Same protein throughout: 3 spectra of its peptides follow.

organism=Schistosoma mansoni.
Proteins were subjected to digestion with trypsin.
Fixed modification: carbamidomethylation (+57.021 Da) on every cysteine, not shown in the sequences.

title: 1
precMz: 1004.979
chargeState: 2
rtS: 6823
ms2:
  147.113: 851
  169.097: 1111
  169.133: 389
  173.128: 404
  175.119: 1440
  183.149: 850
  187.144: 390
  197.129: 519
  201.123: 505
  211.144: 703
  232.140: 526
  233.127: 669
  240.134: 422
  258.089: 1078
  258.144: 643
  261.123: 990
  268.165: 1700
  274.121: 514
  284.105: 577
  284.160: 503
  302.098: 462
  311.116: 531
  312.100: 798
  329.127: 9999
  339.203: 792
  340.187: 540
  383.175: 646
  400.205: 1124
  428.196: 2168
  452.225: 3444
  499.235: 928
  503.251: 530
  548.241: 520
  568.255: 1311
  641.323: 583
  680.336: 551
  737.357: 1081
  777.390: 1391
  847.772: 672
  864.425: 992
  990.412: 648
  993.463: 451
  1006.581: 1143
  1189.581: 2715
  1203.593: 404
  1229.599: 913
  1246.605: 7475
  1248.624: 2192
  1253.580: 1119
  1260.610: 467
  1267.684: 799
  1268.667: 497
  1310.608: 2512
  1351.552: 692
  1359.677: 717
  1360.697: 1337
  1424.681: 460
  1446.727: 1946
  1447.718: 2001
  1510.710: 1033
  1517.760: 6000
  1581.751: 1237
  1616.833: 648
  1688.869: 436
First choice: CPAVASIGPVETM(ox)LDYNR, probability 0.99
Annotated peaks: 175.119 y1; 240.134 int(VAS-H2O); 258.089 b2; 258.144 int(VAS); 268.165 int(PAV); 311.116 b3-H2O; 329.127 b3; 339.203 int(PAVA); 428.196 b4; 452.225 y3; 499.235 b5; 568.255 b6-H2O; 680.336 y5; 864.425 y7-CH4SO; 993.463 y8-CH4SO; 1189.581 y10-CH4SO; 1246.605 y11-CH4SO; 1253.580 y10; 1310.608 y11; 1424.681 b14-H2O; 1446.727 y13-CH4SO; 1447.718 y13-CH4SO isotope; 1510.710 y13; 1517.760 y14-CH4SO; 1581.751 y14; 1616.833 y15-CH4SO

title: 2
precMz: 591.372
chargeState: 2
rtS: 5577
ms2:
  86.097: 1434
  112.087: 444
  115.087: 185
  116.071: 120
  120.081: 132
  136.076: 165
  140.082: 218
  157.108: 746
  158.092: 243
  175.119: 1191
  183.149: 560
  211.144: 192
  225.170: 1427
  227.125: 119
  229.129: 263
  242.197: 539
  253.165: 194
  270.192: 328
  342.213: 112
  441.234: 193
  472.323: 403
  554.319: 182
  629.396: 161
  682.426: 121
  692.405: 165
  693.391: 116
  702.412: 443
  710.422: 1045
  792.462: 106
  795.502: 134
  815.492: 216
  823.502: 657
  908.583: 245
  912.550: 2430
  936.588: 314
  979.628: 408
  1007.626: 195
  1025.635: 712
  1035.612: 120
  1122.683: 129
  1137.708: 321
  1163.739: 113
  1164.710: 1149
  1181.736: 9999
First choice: RIPITELLAR, probability 0.99
Annotated peaks: 86.097 Imm-L/I; 112.087 Imm-R-NH3; 157.108 y1-H2O; 158.092 y1-NH3; 175.119 y1; 229.129 y2-NH3; 242.197 a2; 253.165 b2-NH3; 270.192 b2; 342.213 y3-NH3; 441.234 int(PITE); 472.323 y4; 554.319 int(PITEL); 682.426 a6; 692.405 b6-H2O; 693.391 b6-NH3; 702.412 y6; 710.422 b6; 795.502 a7; 815.492 y7; 823.502 b7; 912.550 y8; 936.588 b8; 979.628 a9; 1007.626 b9; 1025.635 y9; 1181.736 precursor

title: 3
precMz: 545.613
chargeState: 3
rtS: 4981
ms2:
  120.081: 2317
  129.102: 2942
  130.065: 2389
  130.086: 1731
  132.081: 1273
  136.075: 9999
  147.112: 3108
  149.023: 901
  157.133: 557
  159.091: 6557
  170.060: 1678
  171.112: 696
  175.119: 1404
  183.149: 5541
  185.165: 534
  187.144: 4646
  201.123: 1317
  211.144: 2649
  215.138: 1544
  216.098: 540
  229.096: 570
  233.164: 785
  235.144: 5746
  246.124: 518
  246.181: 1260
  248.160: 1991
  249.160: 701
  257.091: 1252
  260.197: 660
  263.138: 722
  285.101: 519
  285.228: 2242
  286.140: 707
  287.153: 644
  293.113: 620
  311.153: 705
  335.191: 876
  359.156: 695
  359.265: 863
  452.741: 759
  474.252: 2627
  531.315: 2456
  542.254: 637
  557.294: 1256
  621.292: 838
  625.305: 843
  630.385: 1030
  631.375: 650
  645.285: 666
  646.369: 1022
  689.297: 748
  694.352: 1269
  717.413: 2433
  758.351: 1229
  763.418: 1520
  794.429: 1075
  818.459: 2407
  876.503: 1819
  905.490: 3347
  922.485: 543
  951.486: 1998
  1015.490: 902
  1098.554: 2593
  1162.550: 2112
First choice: YVPLFGTVHM(ox)PETK, probability 0.99
Annotated peaks: 120.081 Imm-F; 129.102 y1-H2O; 130.086 y1-NH3; 136.075 Imm-Y; 147.112 y1; 235.144 a2; 248.160 y2; 263.138 b2; 311.153 y5^2+; 474.252 y4; 557.294 y5-CH4SO; 621.292 y5; 694.352 y6-CH4SO; 758.351 y6; 951.486 y9-CH4SO; 1015.490 y9; 1098.554 y10-CH4SO; 1162.550 y10
Likely interfering peptide: WSTSVGDIVK, 2+, precursor 546.29. Ions: 246.181 y2; 359.265 y3; 531.315 y5; 630.385 y6; 717.413 y7; 818.459 y8; 905.490 y9

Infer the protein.
Mitochondrial-processing peptidase subunit beta (A0A3Q0KC72).

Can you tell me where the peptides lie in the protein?
YVPLFGTVHMPETK (28-41), RIPITELLAR (417-426), CPAVASIGPVETMLDYNR (447-464).

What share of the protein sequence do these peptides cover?
The covered part amounts to 42 of 474 residues (9%).